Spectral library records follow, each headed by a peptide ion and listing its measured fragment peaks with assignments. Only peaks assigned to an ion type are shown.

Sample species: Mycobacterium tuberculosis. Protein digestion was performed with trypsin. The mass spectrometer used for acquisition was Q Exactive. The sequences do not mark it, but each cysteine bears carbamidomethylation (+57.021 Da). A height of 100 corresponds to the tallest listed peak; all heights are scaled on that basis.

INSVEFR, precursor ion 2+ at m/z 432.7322
175.12|100 y1
637.32|63 y5
322.19|38 y2
734.36|37 y6-NH3
751.38|35 y6
Confidence: high

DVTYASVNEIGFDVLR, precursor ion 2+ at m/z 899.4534
175.12|100 y1
187.11|99 a2
136.08|89 immonium Y
298.14|80 b3-H2O
1062.56|74 y9
316.15|64 b3
120.08|62 immonium F
387.27|56 y3
706.38|53 y6
1319.69|47 y12
461.20|39 b4-H2O
237.12|39 int TY-CO
215.10|38 b2
819.47|37 y7
1161.61|36 y10
265.12|29 int TY
171.11|28 int IG
213.16|25 int VL
Confidence: high

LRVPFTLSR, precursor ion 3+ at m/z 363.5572
369.26|100 b3
262.15|69 y2
476.28|59 y4
270.19|47 b2
375.24|42 y3
175.12|41 y1
253.17|40 b2-NH3
120.08|30 immonium F
613.39|24 b5
341.27|24 a3
585.39|21 a5
245.12|17 y2-NH3
187.15|14 int TL-CO
158.09|12 y1-NH3
605.35|11 y5-H2O
458.27|7 y4-H2O
215.14|7 int TL
Confidence: high

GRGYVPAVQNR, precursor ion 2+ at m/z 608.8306
175.12|100 y1
684.38|62 y6
701.37|29 b7
197.10|28 b2-NH3
1003.53|23 y9
158.09|18 y1-NH3
800.44|17 b8
533.28|17 b5
214.13|12 b2
Confidence: high